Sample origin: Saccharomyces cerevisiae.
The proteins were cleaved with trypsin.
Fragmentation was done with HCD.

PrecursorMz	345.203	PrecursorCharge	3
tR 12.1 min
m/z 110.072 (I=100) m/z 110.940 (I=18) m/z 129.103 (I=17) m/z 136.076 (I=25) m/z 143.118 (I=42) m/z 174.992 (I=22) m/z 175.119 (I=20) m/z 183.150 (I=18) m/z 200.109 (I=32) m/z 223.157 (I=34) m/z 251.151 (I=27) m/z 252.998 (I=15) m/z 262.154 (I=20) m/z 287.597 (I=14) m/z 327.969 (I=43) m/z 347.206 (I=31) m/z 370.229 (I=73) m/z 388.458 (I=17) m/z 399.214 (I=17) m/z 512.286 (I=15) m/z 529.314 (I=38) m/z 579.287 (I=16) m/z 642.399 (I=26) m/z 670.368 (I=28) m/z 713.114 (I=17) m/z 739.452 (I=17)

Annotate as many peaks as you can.
y1 +R at 175.119 | y2 +S at 262.154 | y3 +H at 399.214 | y3++ at 200.109 | y4 +L at 512.286 | y6 +SA at 670.368 | b2 +LH at 251.151 | a2 at 223.157 | imm H at 110.072

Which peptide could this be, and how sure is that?
LHISALHSR
Chance of being right: 99%

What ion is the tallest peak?
The peak at m/z 110.072 is the ion imm H, which here means the immonium ion of histidine.

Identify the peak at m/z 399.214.
For m/z 399.214, the assignment is y3: the last 3 residues (HSR), charge 1+.

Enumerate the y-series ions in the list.
y1, y2, y3, y4 and y6.